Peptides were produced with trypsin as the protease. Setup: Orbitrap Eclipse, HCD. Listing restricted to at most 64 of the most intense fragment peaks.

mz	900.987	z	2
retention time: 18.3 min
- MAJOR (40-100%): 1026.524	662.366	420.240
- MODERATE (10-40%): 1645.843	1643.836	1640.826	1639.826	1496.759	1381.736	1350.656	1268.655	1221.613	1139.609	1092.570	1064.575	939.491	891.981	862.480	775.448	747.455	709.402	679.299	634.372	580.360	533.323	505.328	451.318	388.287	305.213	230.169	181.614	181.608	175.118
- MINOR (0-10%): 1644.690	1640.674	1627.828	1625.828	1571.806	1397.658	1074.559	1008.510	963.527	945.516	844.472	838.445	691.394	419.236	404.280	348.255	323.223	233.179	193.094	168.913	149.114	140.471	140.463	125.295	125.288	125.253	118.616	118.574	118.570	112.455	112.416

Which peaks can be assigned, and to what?
  451.318 y1
  580.360 y2
  709.402 y3
  838.445 y4
  939.491 y5
  1026.524 y6
  1139.609 y7
  1268.655 y8
  1381.736 y9
  420.240 b1
  533.323 b2
  662.366 b3
  775.448 b4
  862.480 b5
  963.527 b6
  1092.570 b7
  1221.613 b8
  1350.656 b9
  691.394 y3-18
  1008.510 y6-18
  844.472 b5-18
  945.516 b6-18
  1074.559 b7-18
  505.328 a2
  634.372 a3
  747.455 a4
  1064.575 a7
  891.981 p-18^2
  305.213 intact tag

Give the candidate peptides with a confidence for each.
(tmtpro)-DIEISTEEEK(tmtpro) (prob. 0.99)